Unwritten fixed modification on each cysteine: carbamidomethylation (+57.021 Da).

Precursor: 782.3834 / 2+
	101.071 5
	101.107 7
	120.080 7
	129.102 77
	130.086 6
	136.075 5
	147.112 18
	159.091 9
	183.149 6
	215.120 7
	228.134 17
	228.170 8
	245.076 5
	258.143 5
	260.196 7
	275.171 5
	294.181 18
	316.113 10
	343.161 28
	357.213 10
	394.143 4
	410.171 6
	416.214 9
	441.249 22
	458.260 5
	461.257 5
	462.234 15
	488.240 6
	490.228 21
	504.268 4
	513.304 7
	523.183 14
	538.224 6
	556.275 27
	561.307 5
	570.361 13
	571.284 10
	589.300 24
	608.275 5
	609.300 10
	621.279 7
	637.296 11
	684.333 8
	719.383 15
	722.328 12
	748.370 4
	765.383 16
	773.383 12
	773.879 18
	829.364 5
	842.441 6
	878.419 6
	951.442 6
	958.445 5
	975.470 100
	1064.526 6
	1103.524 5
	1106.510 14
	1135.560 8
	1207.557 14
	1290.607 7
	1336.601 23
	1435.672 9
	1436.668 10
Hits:
#1 KVETMPGVTCWQK (near certain)
Mods: only the fixed ones
Chemical formula: C68H110N18O20S2
Calculated monoisotopic mass: 1562.7585 Da
Precursor error: -4.0 ppm
Explained intensity: 55%
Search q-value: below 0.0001
Organism: Bacteroides intestinalis
Observed mass: 1562.752 Da
Fragment ions:
101.071  immonium Q
101.107  a1
129.102  y1-H2O
130.086  y1-NH3
147.112  y1
159.091  immonium W
228.170  b2
258.143  y2-NH3
275.171  y2
357.213  b3
458.260  b4
488.240  y8^2
561.307  a5
571.284  b5-H2O
589.300  b5
621.279  y4
722.328  y5
773.383  prec-H2O^2
773.879  prec-NH3^2
842.441  b8
878.419  y7
958.445  y8-NH3
975.470  y8
1103.524  b10
1106.510  y9
1207.557  y10
1336.601  y11
1435.672  y12
1436.668  y12 isotope

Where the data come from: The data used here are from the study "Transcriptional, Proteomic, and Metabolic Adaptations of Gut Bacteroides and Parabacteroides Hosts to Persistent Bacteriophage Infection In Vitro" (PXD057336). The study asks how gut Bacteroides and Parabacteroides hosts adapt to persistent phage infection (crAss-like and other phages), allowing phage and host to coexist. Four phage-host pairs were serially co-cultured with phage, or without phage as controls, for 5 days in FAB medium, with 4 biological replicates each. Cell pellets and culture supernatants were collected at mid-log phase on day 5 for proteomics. Proteolysis: trypsin. Tandem mass spectra were obtained on Orbitrap Exploris 480 by means of HCD fragmentation.